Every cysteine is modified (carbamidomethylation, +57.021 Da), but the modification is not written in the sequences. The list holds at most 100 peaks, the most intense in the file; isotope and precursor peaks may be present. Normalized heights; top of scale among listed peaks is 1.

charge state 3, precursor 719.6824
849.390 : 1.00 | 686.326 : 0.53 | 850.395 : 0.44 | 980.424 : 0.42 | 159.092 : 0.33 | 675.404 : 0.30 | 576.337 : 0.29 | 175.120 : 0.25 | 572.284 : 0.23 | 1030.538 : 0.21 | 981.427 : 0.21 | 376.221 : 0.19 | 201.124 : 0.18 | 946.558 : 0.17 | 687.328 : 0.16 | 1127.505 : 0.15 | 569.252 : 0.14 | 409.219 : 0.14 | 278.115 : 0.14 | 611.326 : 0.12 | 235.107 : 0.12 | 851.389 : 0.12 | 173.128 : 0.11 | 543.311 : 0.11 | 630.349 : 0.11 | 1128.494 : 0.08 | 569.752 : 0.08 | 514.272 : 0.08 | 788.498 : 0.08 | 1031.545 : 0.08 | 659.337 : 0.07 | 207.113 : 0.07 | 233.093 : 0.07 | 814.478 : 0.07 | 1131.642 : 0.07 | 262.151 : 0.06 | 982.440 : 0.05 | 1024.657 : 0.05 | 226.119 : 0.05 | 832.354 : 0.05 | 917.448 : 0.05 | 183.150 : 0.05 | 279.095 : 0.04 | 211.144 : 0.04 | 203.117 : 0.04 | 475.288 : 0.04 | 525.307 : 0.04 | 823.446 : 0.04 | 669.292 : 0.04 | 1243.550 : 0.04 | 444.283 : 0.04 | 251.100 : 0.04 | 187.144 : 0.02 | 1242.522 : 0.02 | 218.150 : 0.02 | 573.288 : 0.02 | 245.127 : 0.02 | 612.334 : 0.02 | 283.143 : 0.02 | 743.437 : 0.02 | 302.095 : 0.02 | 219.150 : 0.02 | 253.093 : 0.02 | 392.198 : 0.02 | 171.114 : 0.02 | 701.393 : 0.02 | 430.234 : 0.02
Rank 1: ISDKVSLATDFMYNYFSR (0.99)
Modified residues: none
Chemical formula: C98H145N23O30S
Matched peaks: 175.120 = y1 +R, 262.151 = y2 +S, 409.219 = y3 +F, 572.284 = y4 +Y, 686.326 = y5 +N, 849.390 = y6 +Y, 980.424 = y7 +M, 1127.505 = y8 +F, 1242.522 = y9 +D, 201.124 = b2 +IS, 543.311 = b5 +DKV, 630.349 = b6 +S, 743.437 = b7 +L, 814.478 = b8 +A, 1030.538 = b10 +TD, 245.127 = y2-NH3, 392.198 = y3-NH3, 669.292 = y5-NH3, 832.354 = y6-NH3, 525.307 = b5-H2O, 173.128 = a2, 207.113 = int(FS-CO), 235.107 = int(FS), 278.115 = int(YN), 573.288 = y4+i, 687.328 = y5+i, 850.395 = y6+i, 981.427 = y7+i, 1031.545 = b10+i

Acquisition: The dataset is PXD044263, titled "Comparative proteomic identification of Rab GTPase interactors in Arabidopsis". Source species: Arabidopsis thaliana. Sample conditions: strain: Col-0; material: roots; treatment: naphthyl acetic acid; dose: 5 µM; time: 3 days after treatment (17 days growth); medium: 0.3x Murashige and Skoog, 1% sucrose, liquid; extract: anti-GFP co-immunoprecipitation of crosslinked microsomes. Proteolytic enzyme: trypsin. What were the spectra measured on? Q Exactive.